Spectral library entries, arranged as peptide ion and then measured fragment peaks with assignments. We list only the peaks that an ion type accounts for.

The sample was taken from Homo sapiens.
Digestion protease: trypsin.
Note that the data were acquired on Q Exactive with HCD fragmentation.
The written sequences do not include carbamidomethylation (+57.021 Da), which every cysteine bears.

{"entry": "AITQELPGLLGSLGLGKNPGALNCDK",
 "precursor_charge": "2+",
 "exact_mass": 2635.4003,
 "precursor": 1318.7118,
 "msms": [[157.133, 65, "a2"], [185.128, 116, "b2"], [230.113, 230, "int. TQ"], [258.108, 108, "int. QE"], [268.165, 106, "b3-18"], [359.156, 331, "int. TQE"], [371.193, 97, "int. QEL"], [381.249, 97, "int. LPGL"], [396.224, 74, "b4-18"], [414.234, 105, "b4"], [422.170, 123, "y3"], [472.240, 165, "int. ITQE"], [515.282, 122, "a5"], [525.266, 222, "b5-18"], [526.248, 88, "b5-17"], [536.213, 260, "y4"], [543.277, 844, "b5"], [628.365, 112, "a6"], [638.347, 175, "b6-18"], [639.336, 83, "b6-17"], [649.296, 207, "y5"], [656.361, 323, "b6"], [720.335, 81, "y6"], [777.356, 72, "y7"], [792.423, 64, "b8-18"], [810.432, 74, "b8"], [874.407, 1000, "y8"], [923.518, 191, "b9"], [982.520, 94, "y20-17^2+"], [988.449, 330, "y9"], [991.029, 684, "y20^2+"], [1036.606, 110, "b10"], [1047.571, 198, "y21^2+"], [1116.541, 68, "y10"], [1173.567, 344, "y11"], [1226.648, 80, "y24^2+"], [1286.649, 76, "y12"], [1309.701, 68, "precursor-18^2+"], [1310.199, 170, "precursor-17^2+"], [1343.672, 355, "y13"], [1445.845, 72, "b15-18"], [1456.756, 106, "y14"], [1543.786, 96, "y15"], [1600.810, 409, "y16"], [1713.894, 200, "y17"], [1763.008, 158, "b18"], [1884.005, 76, "y19"], [1964.033, 114, "y20-17"], [1981.056, 760, "y20"]]}
Conf.: confident, 99%

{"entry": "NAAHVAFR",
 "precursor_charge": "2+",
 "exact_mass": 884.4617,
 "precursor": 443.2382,
 "msms": [[110.071, 564, "Imm-H"], [112.087, 64, "Imm-R-17"], [158.092, 536, "a2"], [169.061, 105, "b2-17"], [175.119, 552, "y1"], [186.087, 451, "b2"], [229.129, 470, "a3"], [240.097, 93, "b3-17"], [257.124, 127, "b3"], [308.172, 106, "int. AHV"], [315.179, 682, "y5^2+"], [322.187, 83, "y2"], [350.698, 252, "y6^2+"], [366.188, 69, "a4"], [386.216, 131, "y7^2+"], [393.224, 504, "y3"], [394.184, 164, "b4"], [434.725, 132, "precursor-17^2+"], [492.292, 1000, "y4"], [629.351, 879, "y5"], [700.386, 819, "y6"], [771.424, 76, "y7"]]}
Conf.: confident, 99%

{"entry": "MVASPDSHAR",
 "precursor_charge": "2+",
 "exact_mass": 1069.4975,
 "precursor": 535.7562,
 "msms": [[104.053, 163, "Imm-M"], [110.071, 42, "Imm-H"], [131.081, 16, "int. AS-28"], [143.118, 10, "int. VA-28"], [159.076, 40, "int. AS"], [171.113, 23, "int. VA"], [175.119, 63, "y1"], [203.121, 876, "a2"], [213.087, 14, "int. PD"], [231.116, 350, "b2"], [246.156, 21, "y2"], [258.145, 25, "int. VAS"], [302.153, 115, "b3"], [332.662, 12, "y6-18^2+"], [341.667, 212, "y6^2+"], [371.174, 15, "b4-18"], [376.178, 25, "y7-18^2+"], [383.215, 20, "y3"], [385.183, 72, "y7^2+"], [389.185, 19, "b4"], [411.696, 24, "y8-18^2+"], [420.701, 24, "y8^2+"], [453.220, 18, "y4-17"], [470.247, 262, "y4"], [568.247, 16, "y5-17"], [585.273, 57, "y5"], [665.299, 30, "y6-17"], [682.325, 487, "y6"], [751.349, 12, "y7-18"], [752.336, 17, "y7-17"], [769.357, 292, "y7"], [822.384, 53, "y8-18"], [823.371, 48, "y8-17"], [840.394, 1000, "y8"], [939.463, 109, "y9"]]}
Conf.: confident, 99%